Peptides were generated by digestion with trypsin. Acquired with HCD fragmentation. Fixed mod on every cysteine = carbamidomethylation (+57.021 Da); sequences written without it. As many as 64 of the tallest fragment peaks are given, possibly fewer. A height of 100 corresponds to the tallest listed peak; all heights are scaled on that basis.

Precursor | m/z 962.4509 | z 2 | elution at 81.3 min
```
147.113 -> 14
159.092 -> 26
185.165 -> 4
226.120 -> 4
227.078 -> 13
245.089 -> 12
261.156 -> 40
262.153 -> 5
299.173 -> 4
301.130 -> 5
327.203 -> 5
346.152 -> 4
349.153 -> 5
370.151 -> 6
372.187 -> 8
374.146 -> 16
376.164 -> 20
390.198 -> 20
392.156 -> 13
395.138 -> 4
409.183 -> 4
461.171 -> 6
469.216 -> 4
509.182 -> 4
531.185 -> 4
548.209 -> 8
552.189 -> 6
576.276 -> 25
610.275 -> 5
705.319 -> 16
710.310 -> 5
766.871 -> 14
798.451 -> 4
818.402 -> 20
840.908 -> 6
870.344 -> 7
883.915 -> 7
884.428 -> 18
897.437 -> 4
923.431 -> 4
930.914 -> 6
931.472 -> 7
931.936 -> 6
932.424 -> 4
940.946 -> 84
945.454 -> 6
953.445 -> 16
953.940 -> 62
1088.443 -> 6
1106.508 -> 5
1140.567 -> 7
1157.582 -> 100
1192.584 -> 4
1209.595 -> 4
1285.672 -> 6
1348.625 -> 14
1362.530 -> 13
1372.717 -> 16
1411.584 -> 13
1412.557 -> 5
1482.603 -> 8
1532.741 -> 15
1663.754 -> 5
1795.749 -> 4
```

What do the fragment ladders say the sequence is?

With m/z 962.4509 and charge 2+, the precursor has a neutral mass of 1922.887 Da.

y series from the C-terminal end, starting value H2O + H+ (19.018):
y1 147.113: +128.095 = K
y2 261.156: +114.043 = N
y3 390.198: +129.042 = E
y4 576.276: +186.078 = W
y5 705.319: +129.043 = E
y6 818.402: +113.083 = L/I
y7 931.472: +113.070 = L/I
y9 1157.582: +226.110 = tentatively E + P, order unknown
y10 1285.672: +128.090 = K
y11 1372.717: +87.045 = S
y12 1532.741: +160.024 = C(+57.02)
Step from the final y ion to the whole peptide (MH+): 391.15 = a gap, left open

Reading from the N-terminal end, the b series starts at a proton (1.007):
b2 245.089: +244.082 = tentatively D + E, or M(+15.99) + P, order unknown
b3 392.156: +147.067 = F
b4 552.189: +160.033 = C(+57.02)
b(n) 1106.508: +554.319 = a gap, left open
b(n) 1348.625: +242.117 = tentatively E + L/I, or N + Q, order unknown
b(n) 1663.754: +315.129 = tentatively E + W, order unknown
The whole peptide (MH+ - H2O) lies 242.13 above the last b ion, matching tentatively E + L/I, or K + N, order unknown

From these steps alone: {244.082}FCSK{226.110}LLEWENK. Leu and Ile weigh the same, so both are written L.

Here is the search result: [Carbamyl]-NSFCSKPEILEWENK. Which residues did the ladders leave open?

[Carbamyl]-NS weighs 244.081, for the gap of 244.082.
PE weighs 226.095, for the gap of 226.110.
The peptide's calculated mass is 1922.883 Da.

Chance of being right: 99%
Ion assignments: y1 147.11, imm W 159.09, b2-H2O 227.08, b2 245.09, y2 261.16, y3-H2O 372.19, b3-H2O 374.15, internal CSK 376.16, y3 390.20, b3 392.16, internal SFC 395.14, b4 552.19, y4 576.28, y5 705.32, y12 2+ 766.87, y6 818.40, y14 2+ 883.92, y7 931.47, prec-H2O 2+ 953.45, prec-NH3 2+ 953.94, b9 1106.51, y9-NH3 1140.57, y9 1157.58, y10 1285.67, b11 1348.63, y11 1372.72, y12 1532.74, b13 1663.75